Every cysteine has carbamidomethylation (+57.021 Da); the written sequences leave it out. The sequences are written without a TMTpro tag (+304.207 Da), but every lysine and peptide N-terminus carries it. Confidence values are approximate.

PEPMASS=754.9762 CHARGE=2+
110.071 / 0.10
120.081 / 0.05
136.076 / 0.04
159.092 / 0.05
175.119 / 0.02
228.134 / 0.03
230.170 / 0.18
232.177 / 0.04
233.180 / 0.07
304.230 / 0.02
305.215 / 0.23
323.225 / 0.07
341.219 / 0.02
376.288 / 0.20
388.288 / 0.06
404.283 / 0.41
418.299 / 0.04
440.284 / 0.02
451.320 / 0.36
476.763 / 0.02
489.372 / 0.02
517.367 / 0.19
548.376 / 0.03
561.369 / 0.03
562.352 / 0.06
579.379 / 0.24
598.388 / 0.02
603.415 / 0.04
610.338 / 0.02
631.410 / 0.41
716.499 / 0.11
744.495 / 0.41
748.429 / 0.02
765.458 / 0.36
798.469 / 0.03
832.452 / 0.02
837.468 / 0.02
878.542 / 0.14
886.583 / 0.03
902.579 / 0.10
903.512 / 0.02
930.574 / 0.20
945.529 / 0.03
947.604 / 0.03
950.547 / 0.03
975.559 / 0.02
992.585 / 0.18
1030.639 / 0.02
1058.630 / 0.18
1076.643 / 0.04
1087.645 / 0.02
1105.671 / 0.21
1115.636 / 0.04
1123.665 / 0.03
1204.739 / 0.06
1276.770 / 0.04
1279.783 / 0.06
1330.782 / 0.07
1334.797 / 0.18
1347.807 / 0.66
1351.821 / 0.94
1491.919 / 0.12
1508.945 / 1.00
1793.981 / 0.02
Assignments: {"y1": 451.32, "y2": 579.38, "y3": 765.46, "y4": 878.54, "y5": 992.59, "y6": 1105.67, "b1": 404.28, "b2": 517.37, "b3": 631.41, "b4": 744.50, "b5": 930.57, "b6": 1058.63, "y2-18": 561.37, "y2-17": 562.35, "y3-17": 748.43, "y5-17": 975.56, "a1": 376.29, "a2": 489.37, "a3": 603.42, "a4": 716.50, "a5": 902.58, "a6": 1030.64, "p": 1508.95, "internal LN": 228.13, "internal LNL": 341.22, "immonium W": 159.09, "intact tag": 305.22}
Assignment: VLNLWQK
Chance of being right: 0.99
Mods: only the fixed ones | Monoisotopic mass: 1507.9372 Da | Bond coverage: 6 of 6 | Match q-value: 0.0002 | Precursor neutral mass: 1507.938 Da | Residues whose order the peaks leave open: none

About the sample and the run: Material from Rattus norvegicus was analysed. Conditions of this sample: material: hippocampus; time: young adult (8 weeks old at start); tmt mix: ethanol gavage and water gavage rats; fraction: 3. For digestion, trypsin was used. The instrument was Q Exactive HF.